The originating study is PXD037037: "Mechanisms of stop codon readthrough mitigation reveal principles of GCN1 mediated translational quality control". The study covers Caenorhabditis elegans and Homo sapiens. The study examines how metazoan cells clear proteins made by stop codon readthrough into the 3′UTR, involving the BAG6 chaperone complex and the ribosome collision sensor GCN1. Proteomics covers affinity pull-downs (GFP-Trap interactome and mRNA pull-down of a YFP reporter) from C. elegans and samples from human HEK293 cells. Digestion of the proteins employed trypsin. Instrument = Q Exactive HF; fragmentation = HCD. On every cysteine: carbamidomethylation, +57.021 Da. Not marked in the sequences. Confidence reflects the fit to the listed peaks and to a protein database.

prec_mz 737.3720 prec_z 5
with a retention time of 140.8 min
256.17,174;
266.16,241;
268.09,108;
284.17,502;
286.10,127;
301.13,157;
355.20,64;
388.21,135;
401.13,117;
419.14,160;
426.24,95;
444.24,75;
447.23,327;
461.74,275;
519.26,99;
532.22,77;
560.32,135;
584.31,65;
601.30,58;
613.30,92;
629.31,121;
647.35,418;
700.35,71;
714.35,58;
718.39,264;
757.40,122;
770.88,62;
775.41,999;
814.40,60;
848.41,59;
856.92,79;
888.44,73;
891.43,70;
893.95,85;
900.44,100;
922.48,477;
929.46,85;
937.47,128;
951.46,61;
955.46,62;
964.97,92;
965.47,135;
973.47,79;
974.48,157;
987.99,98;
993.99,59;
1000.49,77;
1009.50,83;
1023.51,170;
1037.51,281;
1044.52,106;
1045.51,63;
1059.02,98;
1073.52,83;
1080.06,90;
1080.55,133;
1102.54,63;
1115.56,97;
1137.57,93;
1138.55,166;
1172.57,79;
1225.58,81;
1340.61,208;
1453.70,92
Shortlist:
  LAATSLAFGHSTPQYTLHSFVIN[Deamidated]STDFGASLYHK [0.90]
Modified residues: deamidation on N23
Formula: C169H248N42O51
Backbone bonds with an ion: 14 of 33
Protein match: Probable voltage-dependent anion-selective channel (vdac-1, Q21752)
Protein positions: 164-197
Species: Caenorhabditis elegans
Peak identities:
775.41  y7
284.17  y2
922.48  y8
647.35  y5
447.23  y3
1037.51  y9
461.74  y8++
718.39  y6
266.16  y2-H2O
1340.61  y12
256.17  b3
1138.55  y10
419.14  internal N[Deamidated]STD
301.13  internal YH
388.21  y7++
560.32  y4
757.40  y7-H2O
519.26  y9++
426.24  b5-H2O
1453.70  y13
1225.58  y11
444.24  b5